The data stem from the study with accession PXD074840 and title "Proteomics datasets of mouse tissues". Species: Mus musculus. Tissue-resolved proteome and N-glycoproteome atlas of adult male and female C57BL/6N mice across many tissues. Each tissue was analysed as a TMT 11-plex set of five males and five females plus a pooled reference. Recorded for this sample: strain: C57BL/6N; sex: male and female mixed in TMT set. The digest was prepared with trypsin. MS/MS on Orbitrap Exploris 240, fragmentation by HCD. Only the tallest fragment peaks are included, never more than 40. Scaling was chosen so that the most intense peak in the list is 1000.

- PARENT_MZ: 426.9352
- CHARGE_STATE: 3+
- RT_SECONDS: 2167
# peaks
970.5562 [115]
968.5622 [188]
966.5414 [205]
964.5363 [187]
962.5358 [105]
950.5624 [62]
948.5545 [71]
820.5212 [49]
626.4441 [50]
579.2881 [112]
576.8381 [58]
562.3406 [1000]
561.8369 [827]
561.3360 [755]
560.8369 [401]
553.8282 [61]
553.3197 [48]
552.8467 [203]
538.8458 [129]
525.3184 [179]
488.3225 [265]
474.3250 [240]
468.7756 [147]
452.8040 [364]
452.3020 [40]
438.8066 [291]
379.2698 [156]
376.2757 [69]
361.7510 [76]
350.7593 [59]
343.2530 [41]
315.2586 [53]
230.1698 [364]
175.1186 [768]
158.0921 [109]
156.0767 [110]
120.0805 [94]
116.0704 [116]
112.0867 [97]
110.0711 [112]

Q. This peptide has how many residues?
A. Residue count: 7.

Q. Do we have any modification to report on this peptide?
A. Yes. The peptide carries the following: a TMT 6/10/11-plex tag on the N-terminus and a TMT 6/10/11-plex tag on K2.

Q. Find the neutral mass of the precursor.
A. A neutral mass of 1277.784 Da follows from (m/z − 1.00728) × 3.

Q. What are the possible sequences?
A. {"[TMT6plex]-LK[TMT6plex]GFAER": "high"}

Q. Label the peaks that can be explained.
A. {"175.1186": "y1", "579.2881": "y5", "468.7756": "y6^2+", "343.2530": "b1", "350.7593": "b2^2+", "379.2698": "b3^2+", "452.8040": "b4^2+", "488.3225": "b5^2+", "552.8467": "b6^2+", "158.0921": "y1-NH3", "315.2586": "a1", "112.0867": "immonium R-NH3", "120.0805": "immonium F", "230.1698": "cleaved tag"}

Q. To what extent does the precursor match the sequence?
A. The expected m/z is 426.9360, making the error -1.9 ppm.

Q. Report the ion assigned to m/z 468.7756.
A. Peak m/z 468.7756 -> y6^2+: the last 6 residues (KGFAER), charge 2+.

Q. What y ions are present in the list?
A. y1, y5 and y6.